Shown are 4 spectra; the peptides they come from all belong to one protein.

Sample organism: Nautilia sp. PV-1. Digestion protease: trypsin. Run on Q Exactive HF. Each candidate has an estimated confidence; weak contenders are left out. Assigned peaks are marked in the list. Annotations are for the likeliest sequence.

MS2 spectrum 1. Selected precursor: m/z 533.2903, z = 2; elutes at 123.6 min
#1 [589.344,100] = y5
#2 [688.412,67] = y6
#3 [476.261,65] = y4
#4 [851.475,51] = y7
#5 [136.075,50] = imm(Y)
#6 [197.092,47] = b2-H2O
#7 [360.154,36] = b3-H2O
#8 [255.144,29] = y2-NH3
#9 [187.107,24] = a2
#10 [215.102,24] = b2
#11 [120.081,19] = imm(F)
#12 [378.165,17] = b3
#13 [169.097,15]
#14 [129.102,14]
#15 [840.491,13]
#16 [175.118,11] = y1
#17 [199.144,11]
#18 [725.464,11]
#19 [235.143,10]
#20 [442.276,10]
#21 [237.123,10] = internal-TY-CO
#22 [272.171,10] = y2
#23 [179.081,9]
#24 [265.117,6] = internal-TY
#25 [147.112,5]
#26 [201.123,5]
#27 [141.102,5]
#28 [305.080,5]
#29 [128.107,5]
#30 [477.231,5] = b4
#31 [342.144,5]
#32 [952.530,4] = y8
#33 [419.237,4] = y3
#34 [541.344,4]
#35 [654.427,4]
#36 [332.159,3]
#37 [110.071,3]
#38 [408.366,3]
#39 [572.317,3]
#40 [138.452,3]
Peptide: [Acetyl]-ATYVIGFPR (high)

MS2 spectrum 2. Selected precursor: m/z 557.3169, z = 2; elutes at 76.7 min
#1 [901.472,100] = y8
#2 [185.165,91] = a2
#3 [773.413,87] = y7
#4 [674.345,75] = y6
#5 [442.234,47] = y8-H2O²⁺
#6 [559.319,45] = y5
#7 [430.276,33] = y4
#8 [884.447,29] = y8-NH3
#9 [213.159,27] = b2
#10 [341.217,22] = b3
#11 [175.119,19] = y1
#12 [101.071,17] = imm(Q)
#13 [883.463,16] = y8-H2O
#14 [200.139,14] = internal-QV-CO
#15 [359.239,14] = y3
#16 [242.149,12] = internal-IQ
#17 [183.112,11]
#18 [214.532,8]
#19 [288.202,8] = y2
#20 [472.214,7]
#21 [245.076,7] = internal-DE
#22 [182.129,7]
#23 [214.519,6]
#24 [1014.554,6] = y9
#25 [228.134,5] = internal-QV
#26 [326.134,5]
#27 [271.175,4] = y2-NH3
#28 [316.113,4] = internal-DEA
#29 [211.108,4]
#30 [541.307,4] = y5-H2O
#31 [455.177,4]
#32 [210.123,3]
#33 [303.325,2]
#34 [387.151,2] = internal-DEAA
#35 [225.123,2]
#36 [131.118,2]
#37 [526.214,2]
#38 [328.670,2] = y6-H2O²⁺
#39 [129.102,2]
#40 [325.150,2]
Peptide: VIQVDEAALR (high)

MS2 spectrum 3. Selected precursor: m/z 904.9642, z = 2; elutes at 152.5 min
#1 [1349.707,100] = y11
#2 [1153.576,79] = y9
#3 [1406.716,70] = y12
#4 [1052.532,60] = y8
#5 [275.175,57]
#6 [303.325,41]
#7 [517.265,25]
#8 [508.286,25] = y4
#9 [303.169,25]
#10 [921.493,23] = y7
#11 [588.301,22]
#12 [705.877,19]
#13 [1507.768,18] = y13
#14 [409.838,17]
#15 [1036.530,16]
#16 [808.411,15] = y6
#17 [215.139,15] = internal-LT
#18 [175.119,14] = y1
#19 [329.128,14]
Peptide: GMLTGPVTMLNWSFVR (high)

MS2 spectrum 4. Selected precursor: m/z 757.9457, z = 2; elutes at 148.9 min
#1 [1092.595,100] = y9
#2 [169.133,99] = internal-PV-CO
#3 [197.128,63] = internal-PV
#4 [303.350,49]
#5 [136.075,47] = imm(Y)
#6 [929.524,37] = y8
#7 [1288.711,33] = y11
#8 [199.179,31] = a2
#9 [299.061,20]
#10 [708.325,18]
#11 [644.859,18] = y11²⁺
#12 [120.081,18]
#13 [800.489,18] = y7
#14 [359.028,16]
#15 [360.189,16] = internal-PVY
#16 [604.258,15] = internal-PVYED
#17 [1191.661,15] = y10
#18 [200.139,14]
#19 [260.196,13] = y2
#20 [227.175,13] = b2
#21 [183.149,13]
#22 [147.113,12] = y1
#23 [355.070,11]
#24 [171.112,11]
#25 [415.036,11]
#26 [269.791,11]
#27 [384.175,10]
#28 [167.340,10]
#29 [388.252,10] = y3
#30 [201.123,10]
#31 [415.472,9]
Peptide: LIPVYEDLIAQIK (high)

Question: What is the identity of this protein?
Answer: 5-methyltetrahydropteroyltriglutamate--homocysteine methyltransferase (metE, B9L8D5, Nautilia profundicola).

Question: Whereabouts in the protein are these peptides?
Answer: ATYVIGFPR (2-10), LIPVYEDLIAQIK (177-189), GMLTGPVTMLNWSFVR (546-561), VIQVDEAALR (591-600).

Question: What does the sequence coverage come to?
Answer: 6%, that is 48 of 751 residues.